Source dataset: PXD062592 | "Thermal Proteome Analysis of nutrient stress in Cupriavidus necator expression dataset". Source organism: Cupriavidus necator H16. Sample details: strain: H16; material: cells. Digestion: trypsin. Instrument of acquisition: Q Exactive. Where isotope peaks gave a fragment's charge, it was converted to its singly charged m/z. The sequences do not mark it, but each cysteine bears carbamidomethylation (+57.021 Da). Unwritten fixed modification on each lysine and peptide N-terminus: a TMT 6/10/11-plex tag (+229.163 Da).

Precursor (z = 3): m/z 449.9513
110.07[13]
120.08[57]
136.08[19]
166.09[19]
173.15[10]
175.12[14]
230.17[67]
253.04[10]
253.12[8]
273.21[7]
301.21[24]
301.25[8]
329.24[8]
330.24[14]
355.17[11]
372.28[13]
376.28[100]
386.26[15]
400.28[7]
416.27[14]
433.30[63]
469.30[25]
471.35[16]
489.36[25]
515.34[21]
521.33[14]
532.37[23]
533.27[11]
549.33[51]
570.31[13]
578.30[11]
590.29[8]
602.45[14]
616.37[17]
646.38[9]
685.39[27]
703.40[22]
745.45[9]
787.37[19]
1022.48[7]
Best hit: APAFSLVGK
Estimated probability: 99%
Alternatives: none
Elemental formula: C58[13C]8H108N12[15N]2O15 | Theoretical neutral mass: 1346.8328 Da | Intensity explained: 55% | Backbone bonds with an ion: 7 of 8 | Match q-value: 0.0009 | Neutral mass: 1346.832 Da | Order not shown by the fragments: P2-A3
Peaks accounted for: {"120.08": "F immonium", "230.17": "cleaved tag", "273.21": "a1", "301.21": "b1", "376.28": "y1", "416.27": "y2-NH3", "433.30": "y2", "469.30": "b3", "515.34": "y3-NH3", "532.37": "y3", "616.37": "b4", "685.39": "b5-H2O", "703.40": "b5"}